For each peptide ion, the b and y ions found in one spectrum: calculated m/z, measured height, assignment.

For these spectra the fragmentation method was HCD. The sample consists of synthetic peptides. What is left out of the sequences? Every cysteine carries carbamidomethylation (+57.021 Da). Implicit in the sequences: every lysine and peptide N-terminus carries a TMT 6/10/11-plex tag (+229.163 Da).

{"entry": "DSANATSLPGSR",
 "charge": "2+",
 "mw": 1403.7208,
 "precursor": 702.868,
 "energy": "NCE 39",
 "mz": [175.119, 262.151, 319.172, 345.197, 416.225, 432.229, 503.266, 529.309, 616.341, 617.309, 688.346, 717.389, 788.426, 789.394, 876.426, 902.469, 973.506, 989.510, 1060.538, 1230.616],
 "abundance": [0.95, 0.08, 0.06, 0.95, 1.00, 0.40, 0.30, 0.17, 0.17, 0.57, 0.52, 0.21, 0.17, 0.32, 0.62, 0.19, 0.14, 0.30, 0.52, 0.10],
 "annotation": ["y1", "y2", "y3", "b1", "y4", "b2", "b3", "y5", "y6", "b4", "b5", "y7", "y8", "b6", "b7", "y9", "y10", "b8", "y11", "b11"]}

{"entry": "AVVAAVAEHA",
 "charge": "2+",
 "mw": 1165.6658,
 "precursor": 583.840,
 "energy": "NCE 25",
 "mz": [227.114, 301.207, 356.156, 400.276, 427.194, 499.344, 526.262, 539.316, 570.381, 597.299, 641.418, 740.487, 767.405, 811.524, 866.473, 940.567],
 "abundance": [0.72, 0.04, 0.13, 0.05, 0.13, 0.04, 0.04, 1.00, 0.06, 0.02, 0.18, 0.25, 0.02, 0.24, 0.02, 0.75],
 "annotation": ["y2", "b1", "y3", "b2", "y4", "b3", "y5", "b9++", "b4", "y6", "b5", "b6", "y8", "b7", "y9", "b8"]}

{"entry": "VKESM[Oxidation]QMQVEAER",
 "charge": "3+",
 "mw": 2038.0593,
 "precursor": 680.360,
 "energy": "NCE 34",
 "mz": [175.119, 375.199, 408.273, 451.789, 589.336, 603.310, 654.856, 718.886, 731.368, 832.941, 862.409],
 "abundance": [1.00, 0.75, 0.75, 0.50, 0.50, 0.25, 0.50, 0.50, 0.25, 0.25, 0.25],
 "annotation": ["y1", "y3", "b3++", "b4++", "b6++", "y5", "b7++", "b8++", "y6", "b10++", "y7"]}

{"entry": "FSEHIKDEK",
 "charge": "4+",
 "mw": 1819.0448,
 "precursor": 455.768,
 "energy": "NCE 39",
 "mz": [365.690, 376.276, 400.910, 409.920, 422.232, 439.252, 464.271, 482.266, 489.305, 505.318, 545.847, 593.313, 614.377, 620.345, 658.374, 678.898, 730.372],
 "abundance": [0.21, 0.22, 0.06, 0.06, 0.04, 0.07, 0.08, 0.02, 1.00, 0.23, 0.66, 0.12, 0.07, 0.21, 0.02, 0.01, 0.15],
 "annotation": ["b4++", "y1", "b6+++", "y6+++", "b5++", "b7+++", "b2", "b8+++", "y4++", "y2", "y5++", "b3", "y6++", "y3", "b7++", "y7++", "b4"]}

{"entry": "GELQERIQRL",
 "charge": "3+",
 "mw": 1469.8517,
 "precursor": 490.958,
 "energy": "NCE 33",
 "mz": [343.227, 416.234, 471.764, 528.320, 529.318, 592.335, 592.841, 657.377],
 "abundance": [0.25, 0.75, 0.50, 0.50, 0.75, 0.50, 0.25, 1.00],
 "annotation": ["y5++", "b2", "b6++", "y8++", "b3", "b8++", "y9++", "b4"]}

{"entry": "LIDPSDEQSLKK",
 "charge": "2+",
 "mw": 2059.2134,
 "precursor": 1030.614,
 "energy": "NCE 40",
 "mz": [343.254, 376.276, 456.338, 571.365, 595.879, 733.534, 745.435, 842.980, 846.618, 870.477, 933.650, 1061.708, 1190.751, 1214.610, 1392.810, 1489.863],
 "abundance": [0.65, 0.27, 0.22, 1.00, 0.02, 0.20, 0.14, 0.03, 0.06, 0.13, 0.10, 0.06, 0.11, 0.05, 0.04, 0.24],
 "annotation": ["b1", "y1", "b2", "b3", "y6++", "y2", "y9++", "b11++", "y3", "b6", "y4", "y5", "y6", "b9", "y8", "y9"]}

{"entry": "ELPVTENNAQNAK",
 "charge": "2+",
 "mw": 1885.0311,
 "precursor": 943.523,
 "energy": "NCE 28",
 "mz": [359.213, 376.276, 447.313, 472.297, 561.356, 668.418, 689.414, 707.878, 760.451, 764.420, 769.466, 874.494, 898.508, 988.537, 1117.580, 1126.594, 1197.631, 1218.628, 1325.690, 1414.749, 1510.770, 1527.833],
 "abundance": [0.46, 0.18, 0.11, 1.00, 0.17, 0.23, 0.08, 0.12, 0.06, 0.13, 0.07, 0.06, 0.13, 0.17, 0.09, 0.08, 0.04, 0.20, 0.06, 0.66, 0.08, 0.13],
 "annotation": ["b1", "y1", "y2", "b2", "y3", "b4", "y4", "y11++", "y5", "y12++", "b5", "y6", "b6", "y7", "y8", "b8", "b9", "y9", "b10", "y11", "b12", "y12"]}

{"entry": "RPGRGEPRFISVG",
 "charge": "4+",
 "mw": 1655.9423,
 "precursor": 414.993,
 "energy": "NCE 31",
 "mz": [175.108, 193.639, 251.828, 294.842, 377.238, 379.226, 386.271, 428.249, 441.759, 465.944, 494.955, 522.292, 527.977, 636.346, 698.412, 775.446],
 "abundance": [0.06, 0.03, 0.01, 0.12, 0.02, 0.11, 0.02, 0.07, 0.11, 0.17, 1.00, 0.03, 0.12, 0.03, 0.01, 0.04],
 "annotation": ["y2", "b1++", "b5+++", "b6+++", "b5++", "b8+++", "b1", "b9+++", "b6++", "b10+++", "b11+++", "y5", "b12+++", "y12++", "b10++", "y7"]}

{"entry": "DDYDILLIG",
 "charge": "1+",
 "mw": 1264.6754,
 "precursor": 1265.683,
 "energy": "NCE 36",
 "mz": [345.197, 460.224, 623.287, 738.314, 851.398, 964.482, 1077.567],
 "abundance": [0.06, 0.24, 0.06, 1.00, 0.28, 0.21, 0.04],
 "annotation": ["b1", "b2", "b3", "b4", "b5", "b6", "b7"]}

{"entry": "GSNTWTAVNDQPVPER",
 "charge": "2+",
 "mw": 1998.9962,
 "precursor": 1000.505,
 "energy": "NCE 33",
 "mz": [175.119, 287.192, 304.162, 374.224, 401.214, 488.267, 500.283, 589.314, 597.336, 725.394, 775.394, 840.421, 876.441, 947.478, 954.464, 1046.547, 1053.532, 1124.569, 1160.590, 1225.617, 1275.617, 1403.675, 1411.696, 1512.744, 1599.797, 1626.787],
 "abundance": [0.42, 0.16, 0.02, 0.14, 0.45, 0.21, 0.03, 0.26, 0.26, 1.00, 0.19, 0.04, 0.17, 0.18, 0.10, 0.15, 0.06, 0.08, 0.04, 0.11, 0.36, 0.08, 0.05, 0.02, 0.03, 0.01],
 "annotation": ["y1", "b1", "y2", "b2", "y3", "b3", "y4", "b4", "y5", "y6", "b5", "y7", "b6", "b7", "y8", "b8", "y9", "y10", "b9", "y11", "b10", "b11", "y12", "y13", "b13", "y14"]}